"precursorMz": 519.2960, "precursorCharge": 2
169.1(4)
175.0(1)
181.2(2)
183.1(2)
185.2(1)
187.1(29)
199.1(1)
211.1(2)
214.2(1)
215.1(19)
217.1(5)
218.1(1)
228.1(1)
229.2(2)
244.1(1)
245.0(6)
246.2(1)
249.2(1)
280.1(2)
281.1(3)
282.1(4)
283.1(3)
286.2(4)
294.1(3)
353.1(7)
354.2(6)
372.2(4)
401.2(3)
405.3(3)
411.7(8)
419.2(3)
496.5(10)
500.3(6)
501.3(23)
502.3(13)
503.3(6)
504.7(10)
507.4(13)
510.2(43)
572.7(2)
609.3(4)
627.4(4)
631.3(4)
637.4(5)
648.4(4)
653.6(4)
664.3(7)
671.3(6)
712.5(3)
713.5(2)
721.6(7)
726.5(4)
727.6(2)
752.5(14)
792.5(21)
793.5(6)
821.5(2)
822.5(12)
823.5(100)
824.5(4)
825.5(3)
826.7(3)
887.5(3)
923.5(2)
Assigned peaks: 280.1: y2, 637.4: y5, 752.5: y6, 823.5: y7, 215.1: b2, 286.2: b3, 401.2: b4, 627.4: b6, 887.5: b8, 507.4: y4-NH3, 609.3: b6-H2O, 187.1: a2, 510.2: p-H2O^2, 824.5: y7 13C
Proposed sequence: TLADIIMEK[Label:2H(4)]
How sure: 99%
Precursor error: -0.2 ppm
Bond coverage: 6 of 8
Protein match: Bystin (BYSL, Q13895)
Protein positions: 146-154
Species: Homo sapiens

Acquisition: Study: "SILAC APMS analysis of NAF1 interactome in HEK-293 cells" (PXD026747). The origin of the sample is Homo sapiens. Sample details: strain: Flp-In T-REx 293; material: cells; time: 3 h induction. The sample was digested using trypsin. The instrument used was LTQ Orbitrap Elite. Fragment masses are of low resolution, good to about 0.5 m/z.